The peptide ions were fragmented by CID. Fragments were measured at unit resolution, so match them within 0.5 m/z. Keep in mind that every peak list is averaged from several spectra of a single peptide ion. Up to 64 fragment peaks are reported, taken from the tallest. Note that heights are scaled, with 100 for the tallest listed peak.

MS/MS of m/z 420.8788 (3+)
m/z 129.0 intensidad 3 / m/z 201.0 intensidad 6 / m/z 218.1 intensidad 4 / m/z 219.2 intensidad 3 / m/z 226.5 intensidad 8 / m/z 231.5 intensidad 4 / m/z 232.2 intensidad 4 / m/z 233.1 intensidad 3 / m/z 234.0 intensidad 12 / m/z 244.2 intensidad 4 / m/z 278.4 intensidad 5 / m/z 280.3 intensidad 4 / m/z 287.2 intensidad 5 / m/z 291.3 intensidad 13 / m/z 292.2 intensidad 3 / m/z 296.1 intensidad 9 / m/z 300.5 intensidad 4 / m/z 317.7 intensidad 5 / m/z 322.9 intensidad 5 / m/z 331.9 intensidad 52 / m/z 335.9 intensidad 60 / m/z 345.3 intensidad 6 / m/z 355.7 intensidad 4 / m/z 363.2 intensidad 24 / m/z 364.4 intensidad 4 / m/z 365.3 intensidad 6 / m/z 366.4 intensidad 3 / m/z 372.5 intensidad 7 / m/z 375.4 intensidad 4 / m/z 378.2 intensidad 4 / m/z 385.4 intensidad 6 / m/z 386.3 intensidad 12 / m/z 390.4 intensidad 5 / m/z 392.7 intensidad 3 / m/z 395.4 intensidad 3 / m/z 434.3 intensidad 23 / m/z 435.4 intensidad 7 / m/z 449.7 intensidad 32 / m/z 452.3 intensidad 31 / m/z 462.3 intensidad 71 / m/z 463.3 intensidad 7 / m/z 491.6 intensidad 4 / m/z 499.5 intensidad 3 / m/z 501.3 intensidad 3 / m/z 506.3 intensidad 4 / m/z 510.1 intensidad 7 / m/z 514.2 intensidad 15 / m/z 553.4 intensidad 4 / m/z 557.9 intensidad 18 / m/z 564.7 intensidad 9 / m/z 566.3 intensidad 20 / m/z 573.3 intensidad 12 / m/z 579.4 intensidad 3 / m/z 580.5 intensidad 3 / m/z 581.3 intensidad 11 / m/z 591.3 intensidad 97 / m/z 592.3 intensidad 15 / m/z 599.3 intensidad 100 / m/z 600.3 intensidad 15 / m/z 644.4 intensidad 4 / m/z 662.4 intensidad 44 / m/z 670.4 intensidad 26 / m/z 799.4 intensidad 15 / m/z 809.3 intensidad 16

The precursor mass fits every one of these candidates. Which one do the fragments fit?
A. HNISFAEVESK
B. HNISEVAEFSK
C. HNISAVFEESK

A; HNISFAEVESK.

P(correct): 99%
Identified fragments: 599.3 b5, 591.3 y5, 462.3 y4, 335.9 b6 2+, 331.9 y6 2+, 662.4 y6, 449.7 b8 2+, 452.3 b4, 670.4 b6, 363.2 y3, 434.3 b4-H2O, 557.9 b10 2+, 809.3 y7, 514.2 b9 2+, 799.4 b7, 600.3 b5 13C, 592.3 y5 13C, 291.3 b5-H2O 2+, 573.3 y5-H2O, 581.3 b5-H2O, 296.1 y5 2+, 435.4 b4-H2O 13C, 463.3 y4 13C, 365.3 b3, 364.4 y3 13C